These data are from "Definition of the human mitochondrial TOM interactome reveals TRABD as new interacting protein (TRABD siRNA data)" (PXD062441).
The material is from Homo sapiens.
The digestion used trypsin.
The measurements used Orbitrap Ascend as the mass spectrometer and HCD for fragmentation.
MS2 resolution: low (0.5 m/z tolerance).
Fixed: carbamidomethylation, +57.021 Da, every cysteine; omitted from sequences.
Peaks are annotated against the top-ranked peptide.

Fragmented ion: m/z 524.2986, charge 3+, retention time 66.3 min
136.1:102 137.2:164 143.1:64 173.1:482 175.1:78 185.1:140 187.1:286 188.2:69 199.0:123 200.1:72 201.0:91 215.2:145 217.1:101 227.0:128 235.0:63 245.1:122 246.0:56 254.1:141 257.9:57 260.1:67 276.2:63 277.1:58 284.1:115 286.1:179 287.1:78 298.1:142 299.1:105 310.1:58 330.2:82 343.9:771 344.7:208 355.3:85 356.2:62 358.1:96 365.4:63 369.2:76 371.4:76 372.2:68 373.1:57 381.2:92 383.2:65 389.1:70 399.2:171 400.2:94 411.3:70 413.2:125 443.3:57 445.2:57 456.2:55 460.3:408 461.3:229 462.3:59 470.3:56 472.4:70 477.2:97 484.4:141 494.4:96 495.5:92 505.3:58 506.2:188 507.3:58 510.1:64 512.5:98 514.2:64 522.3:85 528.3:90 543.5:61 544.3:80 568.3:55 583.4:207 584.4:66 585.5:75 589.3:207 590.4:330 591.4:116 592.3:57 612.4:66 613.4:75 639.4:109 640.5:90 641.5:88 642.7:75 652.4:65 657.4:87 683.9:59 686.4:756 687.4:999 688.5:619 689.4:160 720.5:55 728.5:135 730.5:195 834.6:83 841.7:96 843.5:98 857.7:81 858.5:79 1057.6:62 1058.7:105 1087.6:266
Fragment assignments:
137.2  y1-H2O
173.1  a2
201.0  b2
254.1  y2
330.2  b3-H2O
369.2  y3
484.4  b4 or y4
583.4  y5
584.4  y5 isotope
612.4  y10++
728.5  b6
730.5  y6
841.7  b7
843.5  y7
1087.6  y9 or b9
Interpretation: SIFK(+8)PFIFVDDVK(+8), confident, 99%
Chemical formula: C65[13C]12H115N11[15N]4O19
Explained intensity: 17%
Taxon: Homo sapiens
Measured neutral mass: 1569.874 Da